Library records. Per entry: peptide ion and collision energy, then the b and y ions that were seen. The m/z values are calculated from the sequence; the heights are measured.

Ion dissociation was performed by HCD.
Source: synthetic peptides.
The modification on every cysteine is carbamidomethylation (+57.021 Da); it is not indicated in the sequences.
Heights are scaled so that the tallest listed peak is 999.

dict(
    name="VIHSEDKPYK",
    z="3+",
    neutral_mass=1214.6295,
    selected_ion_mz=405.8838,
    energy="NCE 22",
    peaks=[(147.1128, 30, "y1"), (204.1181, 20, "y3 2+"), (213.1598, 100, "b2"), (268.1656, 40, "y4 2+"), (325.6790, 120, "y5 2+"), (350.2187, 60, "b3"), (405.2112, 130, "b7 2+"), (407.2289, 110, "y3"), (433.7163, 130, "y7 2+"), (502.2458, 999, "y8 2+"), (558.7878, 230, "y9 2+"), (681.3203, 40, "b6"), (866.4254, 40, "y7")]
)

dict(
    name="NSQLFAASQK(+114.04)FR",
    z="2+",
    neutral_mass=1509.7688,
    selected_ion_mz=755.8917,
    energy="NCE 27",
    peaks=[(175.1190, 70, "y1"), (202.0822, 50, "b2"), (322.1874, 70, "y2"), (330.1408, 430, "b3"), (443.2249, 320, "b4"), (534.7829, 30, "y8 2+"), (564.3253, 70, "y3"), (590.2933, 70, "b5"), (655.3542, 40, "y10 2+"), (661.3304, 50, "b6"), (692.3839, 80, "y4"), (698.8702, 60, "y11 2+"), (732.3675, 30, "b7"), (779.4158, 420, "y5"), (850.4530, 490, "y6"), (921.4901, 749, "y7"), (1068.5585, 999, "y8"), (1181.6426, 390, "y9"), (1309.7012, 50, "y10")]
)

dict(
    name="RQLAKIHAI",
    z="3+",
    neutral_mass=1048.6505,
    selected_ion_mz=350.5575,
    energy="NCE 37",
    peaks=[(132.1019, 290, "y1"), (203.1390, 80, "y2"), (285.1670, 999, "b2"), (340.1979, 280, "y3"), (355.7372, 50, "b6 2+"), (398.2510, 340, "b3"), (424.2667, 180, "b7 2+"), (453.2820, 50, "y4"), (469.2881, 270, "b4"), (581.3770, 50, "y5"), (597.3831, 300, "b5"), (710.4672, 40, "b6")]
)

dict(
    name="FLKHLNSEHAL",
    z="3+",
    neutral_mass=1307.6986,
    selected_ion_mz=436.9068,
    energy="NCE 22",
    peaks=[(132.1019, 200, "y1"), (203.1390, 210, "y2"), (261.1598, 100, "b2"), (263.6605, 30, "b4 2+"), (320.2025, 70, "b5 2+"), (377.2239, 160, "b6 2+"), (392.2034, 90, "y7 2+"), (460.7329, 170, "y8 2+"), (485.2613, 70, "b8 2+"), (524.7803, 999, "y9 2+"), (526.3137, 130, "b4"), (553.7907, 889, "b9 2+"), (556.2725, 210, "y5"), (581.3224, 669, "y10 2+"), (589.3093, 440, "b10 2+"), (670.3155, 210, "y6"), (783.3995, 60, "y7"), (920.4584, 40, "y8"), (969.5153, 40, "b8")]
)

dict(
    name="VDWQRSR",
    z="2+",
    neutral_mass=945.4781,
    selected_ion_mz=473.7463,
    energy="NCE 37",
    peaks=[(175.1190, 130, "y1"), (215.1026, 50, "b2"), (262.1510, 60, "y2"), (273.6590, 20, "y4 2+"), (366.6986, 999, "y5 2+"), (418.2521, 10, "y3"), (424.2121, 90, "y6 2+"), (546.3107, 30, "y4"), (685.3416, 20, "b5"), (732.3900, 20, "y5"), (847.4169, 20, "y6")]
)

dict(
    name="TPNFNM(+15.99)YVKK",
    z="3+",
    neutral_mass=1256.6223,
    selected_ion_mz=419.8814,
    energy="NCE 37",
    peaks=[(147.1128, 889, "y1"), (187.6417, 30, "y3 2+"), (199.1077, 330, "b2"), (269.1734, 40, "y4 2+"), (275.2078, 999, "y2"), (313.1506, 100, "b3"), (342.6911, 30, "y5 2+"), (374.2762, 500, "y3"), (399.7126, 80, "y6 2+"), (460.2191, 220, "b4"), (530.2682, 50, "y8 2+"), (537.3395, 460, "y4"), (574.2620, 190, "b5"), (684.3749, 100, "y5"), (798.4178, 170, "y6"), (945.4863, 70, "y7"), (1059.5292, 40, "y8")]
)

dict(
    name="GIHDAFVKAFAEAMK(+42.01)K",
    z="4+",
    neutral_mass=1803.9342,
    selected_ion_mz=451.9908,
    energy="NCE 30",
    peaks=[(147.1128, 130, "y1"), (171.1128, 20, "b2"), (224.6330, 100, "y3 2+"), (260.1516, 150, "y4 2+"), (290.1607, 100, "b8 3+"), (308.1717, 160, "b3"), (317.2183, 929, "y2"), (321.1557, 20, "b6 2+"), (423.1987, 120, "b4"), (434.7374, 20, "b8 2+"), (448.2588, 929, "y3"), (470.2560, 300, "b9 2+"), (494.2358, 230, "b5"), (519.2960, 999, "y4"), (533.2917, 20, "y9 2+"), (543.7902, 340, "b10 2+"), (579.3087, 140, "b11 2+"), (582.8259, 20, "y10 2+"), (641.3042, 400, "b6"), (643.8300, 80, "b12 2+"), (648.3385, 150, "y5"), (740.3726, 599, "b7"), (868.4676, 70, "b8"), (939.5047, 100, "b9")]
)

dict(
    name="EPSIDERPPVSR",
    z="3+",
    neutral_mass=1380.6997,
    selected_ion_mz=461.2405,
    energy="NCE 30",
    peaks=[(175.1190, 50, "y1"), (278.1661, 30, "y5 2+"), (356.2166, 110, "y6 2+"), (420.7379, 629, "y7 2+"), (458.2722, 40, "y4"), (478.2514, 999, "y8 2+"), (534.7935, 150, "y9 2+"), (555.3250, 140, "y5"), (578.3094, 719, "y10 2+"), (626.8359, 20, "y11 2+")]
)

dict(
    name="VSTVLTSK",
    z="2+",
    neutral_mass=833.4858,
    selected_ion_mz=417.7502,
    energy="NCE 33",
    peaks=[(147.1128, 390, "y1"), (187.1077, 300, "b2"), (234.1448, 589, "y2"), (274.1761, 20, "y5 2+"), (288.1554, 220, "b3"), (335.1925, 999, "y3"), (448.2766, 919, "y4"), (547.3450, 400, "y5"), (648.3926, 599, "y6"), (688.3876, 30, "b7"), (735.4247, 939, "y7")]
)

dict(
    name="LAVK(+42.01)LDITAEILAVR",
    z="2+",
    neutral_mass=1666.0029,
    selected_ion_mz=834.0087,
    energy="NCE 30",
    peaks=[(175.1190, 90, "y1"), (185.1284, 220, "b2"), (274.1874, 60, "y2"), (284.1969, 160, "b3"), (345.2245, 110, "y3"), (454.3024, 320, "b4"), (458.3085, 110, "y4"), (567.3865, 90, "b5"), (571.3926, 90, "y5"), (682.4134, 130, "b6"), (692.4139, 100, "y12 2+"), (700.4352, 90, "y6"), (741.9481, 60, "y13 2+"), (771.4723, 250, "y7"), (795.4975, 20, "b7"), (872.5200, 559, "y8"), (985.6041, 290, "y9"), (1096.6249, 30, "b10"), (1100.6310, 999, "y10"), (1213.7151, 909, "y11"), (1383.8206, 210, "y12"), (1482.8890, 40, "y13")]
)

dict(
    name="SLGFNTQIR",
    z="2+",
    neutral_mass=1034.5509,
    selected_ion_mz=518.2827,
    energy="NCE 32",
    peaks=[(175.1190, 60, "y1"), (201.1234, 220, "b2"), (258.1448, 100, "b3"), (288.2030, 40, "y2"), (416.2616, 40, "y3"), (517.3093, 100, "y4"), (631.3522, 280, "y5"), (778.4206, 120, "y6"), (835.4421, 999, "y7")]
)